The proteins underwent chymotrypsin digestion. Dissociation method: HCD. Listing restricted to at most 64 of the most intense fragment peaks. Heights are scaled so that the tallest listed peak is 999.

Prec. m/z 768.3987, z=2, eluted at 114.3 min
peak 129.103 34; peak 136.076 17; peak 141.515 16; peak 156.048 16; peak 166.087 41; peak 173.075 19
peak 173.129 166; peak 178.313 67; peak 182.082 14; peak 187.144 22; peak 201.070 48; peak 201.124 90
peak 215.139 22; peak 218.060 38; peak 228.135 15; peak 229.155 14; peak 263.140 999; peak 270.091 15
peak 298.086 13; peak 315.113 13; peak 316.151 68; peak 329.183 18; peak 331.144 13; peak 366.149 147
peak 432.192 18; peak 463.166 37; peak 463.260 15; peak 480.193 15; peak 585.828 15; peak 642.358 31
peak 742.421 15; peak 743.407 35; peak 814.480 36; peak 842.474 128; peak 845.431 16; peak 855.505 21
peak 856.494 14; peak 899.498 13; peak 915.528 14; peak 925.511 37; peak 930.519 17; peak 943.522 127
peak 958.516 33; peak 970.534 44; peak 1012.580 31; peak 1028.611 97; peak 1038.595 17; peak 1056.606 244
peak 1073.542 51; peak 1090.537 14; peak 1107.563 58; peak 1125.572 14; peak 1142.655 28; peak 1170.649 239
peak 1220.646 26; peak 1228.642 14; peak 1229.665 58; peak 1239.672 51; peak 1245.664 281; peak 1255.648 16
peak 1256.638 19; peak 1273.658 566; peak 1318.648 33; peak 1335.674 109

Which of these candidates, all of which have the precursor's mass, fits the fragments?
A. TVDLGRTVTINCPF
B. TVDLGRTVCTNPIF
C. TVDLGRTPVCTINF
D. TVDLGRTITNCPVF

Answer: A

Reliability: firm, 99%
Ions assigned: 166.09 y1 | 263.14 y2 | 366.15 y3 | 480.19 y4 | 1107.56 y10 | 1220.65 y11 | 1335.67 y12 | 201.12 b2 | 316.15 b3 | 642.36 b6 | 743.41 b7 | 842.47 b8 | 943.52 b9 | 1056.61 b10 | 1170.65 b11 | 585.83 b11++ | 1273.66 b12 | 463.17 y4-NH3 | 1090.54 y10-NH3 | 1318.65 y12-NH3 | 925.51 b9-H2O | 463.26 b9-H2O++ | 1038.60 b10-H2O | 1255.65 b12-H2O | 1256.64 b12-NH3 | 173.13 a2 | 814.48 a8 | 915.53 a9 | 1028.61 a10 | 1142.66 a11 | 1245.66 a12 | 173.08 int CP-CO | 187.14 int TI-CO | 201.07 int CP | 215.14 int TI | 218.06 int NC | 228.14 int IN | 315.11 int NCP | 329.18 int TIN | 331.14 int INC | 432.19 int TINC